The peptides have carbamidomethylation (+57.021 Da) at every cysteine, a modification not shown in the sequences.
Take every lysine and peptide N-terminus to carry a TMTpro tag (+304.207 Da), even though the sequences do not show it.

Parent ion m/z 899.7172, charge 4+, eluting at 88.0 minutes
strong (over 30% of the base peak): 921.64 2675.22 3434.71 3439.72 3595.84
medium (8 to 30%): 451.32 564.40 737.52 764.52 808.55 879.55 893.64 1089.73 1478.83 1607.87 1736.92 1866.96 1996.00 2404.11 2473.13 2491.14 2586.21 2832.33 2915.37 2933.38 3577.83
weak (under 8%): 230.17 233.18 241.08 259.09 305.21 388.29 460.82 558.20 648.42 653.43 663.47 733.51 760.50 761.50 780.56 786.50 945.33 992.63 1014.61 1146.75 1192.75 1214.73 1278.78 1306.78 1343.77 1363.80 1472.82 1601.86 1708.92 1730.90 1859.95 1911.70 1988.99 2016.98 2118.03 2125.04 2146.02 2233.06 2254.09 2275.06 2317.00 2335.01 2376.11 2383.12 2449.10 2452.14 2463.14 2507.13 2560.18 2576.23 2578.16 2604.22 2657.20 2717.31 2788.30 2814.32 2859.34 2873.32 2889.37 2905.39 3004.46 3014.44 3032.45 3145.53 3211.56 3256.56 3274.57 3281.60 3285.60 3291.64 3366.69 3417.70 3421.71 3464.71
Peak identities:
  451.32 y1
  564.40 y2
  663.47 y3
  764.52 y4
  879.55 y5
  992.63 y6
  1192.75 y8
  1708.92 y12
  1859.95 y13
  1988.99 y14
  2118.03 y15
  2233.06 y16
  2507.13 y19
  2578.16 y20
  2675.22 y21
  2788.30 y22
  2859.34 y23
  737.52 b1
  808.55 b2
  921.64 b3
  1089.73 b5
  1146.75 b6
  1306.78 b7
  1363.80 b8
  1478.83 b9
  1607.87 b10
  1736.92 b11
  2016.98 b13
  2146.02 b14
  2275.06 b15
  2404.11 b16
  2491.14 b17
  2604.22 b18
  2717.31 b19
  2832.33 b20
  2933.38 b21
  3032.45 b22
  3145.53 b23
  2657.20 y21-H2O
  2473.13 b17-H2O
  2586.21 b18-H2O
  2814.32 b20-H2O
  2915.37 b21-H2O
  3014.44 b22-H2O
  780.56 a2
  893.64 a3
  1278.78 a7
  2376.11 a16
  2463.14 a17
  2576.23 a18
  2905.39 a21
  3004.46 a22
  3595.84 p
  241.08 EE-H2O internal
  259.09 EE internal
  558.20 PAGCGD internal
  305.21 whole tag
Possible identities: {"KAIPAGCGDEEEEEEESILDTVLK, carrying a sodium ion in place of a proton (+21.982 Da) at an undetermined site": "90%"}
Precursor neutral mass: 3594.840 Da

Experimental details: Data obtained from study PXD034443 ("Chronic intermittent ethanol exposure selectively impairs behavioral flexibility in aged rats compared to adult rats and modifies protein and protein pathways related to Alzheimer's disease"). Sampled organism(s): Rattus norvegicus. Conditions of this sample: material: hippocampus; time: young adult (8 weeks old at start); tmt mix: ethanol gavage and water gavage rats; fraction: 21. Proteins were digested with trypsin. The spectra were recorded on Q Exactive HF.